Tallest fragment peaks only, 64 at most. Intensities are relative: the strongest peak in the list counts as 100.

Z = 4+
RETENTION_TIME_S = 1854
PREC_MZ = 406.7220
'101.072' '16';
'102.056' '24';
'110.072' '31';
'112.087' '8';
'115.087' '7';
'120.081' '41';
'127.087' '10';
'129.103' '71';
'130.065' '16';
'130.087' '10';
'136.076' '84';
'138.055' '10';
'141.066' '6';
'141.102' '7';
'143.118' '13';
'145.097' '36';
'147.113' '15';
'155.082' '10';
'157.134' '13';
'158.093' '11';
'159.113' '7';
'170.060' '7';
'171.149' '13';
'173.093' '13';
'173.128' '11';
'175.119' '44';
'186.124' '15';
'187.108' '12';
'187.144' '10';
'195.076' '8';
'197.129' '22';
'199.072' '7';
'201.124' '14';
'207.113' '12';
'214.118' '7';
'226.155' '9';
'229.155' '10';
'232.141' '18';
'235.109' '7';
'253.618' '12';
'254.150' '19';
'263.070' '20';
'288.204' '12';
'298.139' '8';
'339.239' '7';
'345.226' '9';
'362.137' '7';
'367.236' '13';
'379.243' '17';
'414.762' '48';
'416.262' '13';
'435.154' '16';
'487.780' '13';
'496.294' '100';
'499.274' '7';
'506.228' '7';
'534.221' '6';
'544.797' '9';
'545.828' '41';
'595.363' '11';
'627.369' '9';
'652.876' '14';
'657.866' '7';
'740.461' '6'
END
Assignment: TAM[+15.9949]DVVYALKRQGR (almost certain)
Mods: oxidation on M3; Molecular formula: C69H118N22O21S; Theoretical neutral mass: 1622.8563 Da; Precursor mass error: +1.6 ppm; Matched intensity: 52%; Source protein: Histone H4 (H4C1, P62805)
Assignments:
y8++: 496.29
immonium Y: 136.08
y7++: 414.76
y1: 175.12
y9++: 545.83
a2: 145.10
internal-M[+15.9949]D: 263.07
y2: 232.14
y6++: 379.24
immonium Q: 101.07
b4: 435.15
y11++: 652.88
b2: 173.09
y8-NH3++: 487.78
internal-YA-CO: 207.11
y1-NH3: 158.09
y10++: 595.36
b2-H2O: 155.08
y5-NH3: 627.37
immonium R-NH3: 112.09
a5: 506.23
internal-YA: 235.11
y4-NH3: 499.27
internal-M[+15.9949]DV: 362.14
y6-NH3: 740.46
b5: 534.22

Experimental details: The biological source of the sample is Homo sapiens. MS2 fragmentation method: HCD.